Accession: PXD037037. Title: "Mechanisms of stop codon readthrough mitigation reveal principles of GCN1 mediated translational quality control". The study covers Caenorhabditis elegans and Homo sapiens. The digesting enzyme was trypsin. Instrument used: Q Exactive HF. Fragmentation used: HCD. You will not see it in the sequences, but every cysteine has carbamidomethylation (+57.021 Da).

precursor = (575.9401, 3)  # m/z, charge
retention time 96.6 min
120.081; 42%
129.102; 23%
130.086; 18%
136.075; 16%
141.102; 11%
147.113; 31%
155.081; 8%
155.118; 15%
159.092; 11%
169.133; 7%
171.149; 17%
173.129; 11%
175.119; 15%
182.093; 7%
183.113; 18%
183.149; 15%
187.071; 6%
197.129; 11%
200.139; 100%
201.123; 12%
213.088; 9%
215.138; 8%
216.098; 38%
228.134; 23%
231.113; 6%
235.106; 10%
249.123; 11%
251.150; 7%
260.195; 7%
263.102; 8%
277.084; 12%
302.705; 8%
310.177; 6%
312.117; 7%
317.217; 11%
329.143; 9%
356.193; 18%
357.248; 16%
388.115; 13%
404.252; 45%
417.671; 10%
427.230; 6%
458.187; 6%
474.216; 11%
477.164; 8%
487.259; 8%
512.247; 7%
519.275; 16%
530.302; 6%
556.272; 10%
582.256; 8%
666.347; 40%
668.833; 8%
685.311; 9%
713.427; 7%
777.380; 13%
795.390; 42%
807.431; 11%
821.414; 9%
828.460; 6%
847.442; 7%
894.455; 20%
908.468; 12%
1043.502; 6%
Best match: NIQAEEM(+15.99)VEFDSGIK
Confidence: 99%
Modifications: oxidation on M7 | Theoretical neutral mass: 1724.7927 Da | Precursor error: +3.3 ppm | Share of listed intensity explained: 56% | Backbone bonds with an ion: 13 of 14 | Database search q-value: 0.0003 | Source protein: ATP synthase subunit alpha, mitochondrial (atp-1, Q9XXK1) | Species: Caenorhabditis elegans
Annotated peaks:
120.081; 42% <Imm-F>
129.102; 23% <y1-H2O>
130.086; 18% <y1-NH3>
136.075; 16% <n/a>
141.102; 11% <n/a>
147.113; 31% <y1>
155.081; 8% <n/a>
155.118; 15% <n/a>
159.092; 11% <n/a>
169.133; 7% <n/a>
171.149; 17% <n/a>
173.129; 11% <n/a>
175.119; 15% <n/a>
182.093; 7% <n/a>
183.113; 18% <n/a>
183.149; 15% <n/a>
187.071; 6% <n/a>
197.129; 11% <n/a>
200.139; 100% <a2>
201.123; 12% <n/a>
213.088; 9% <n/a>
215.138; 8% <n/a>
216.098; 38% <n/a>
228.134; 23% <b2>
231.113; 6% <n/a>
235.106; 10% <int FD-CO>
249.123; 11% <n/a>
251.150; 7% <n/a>
260.195; 7% <y2>
263.102; 8% <int FD>
277.084; 12% <int EM(+15.99)>
302.705; 8% <n/a>
310.177; 6% <n/a>
312.117; 7% <n/a>
317.217; 11% <y3>
329.143; 9% <int QAE>
356.193; 18% <b3>
357.248; 16% <n/a>
388.115; 13% <n/a>
404.252; 45% <y4>
417.671; 10% <n/a>
427.230; 6% <b4>
458.187; 6% <int QAEE>
474.216; 11% <n/a>
477.164; 8% <int AEEM(+15.99)>
487.259; 8% <n/a>
512.247; 7% <y9-H2O^2+>
519.275; 16% <y5>
530.302; 6% <n/a>
556.272; 10% <b5>
582.256; 8% <n/a>
666.347; 40% <y6>
668.833; 8% <n/a>
685.311; 9% <b6>
713.427; 7% <n/a>
777.380; 13% <y7-H2O>
795.390; 42% <y7>
807.431; 11% <n/a>
821.414; 9% <n/a>
828.460; 6% <n/a>
847.442; 7% <n/a>
894.455; 20% <y8>
908.468; 12% <n/a>
1043.502; 6% <n/a>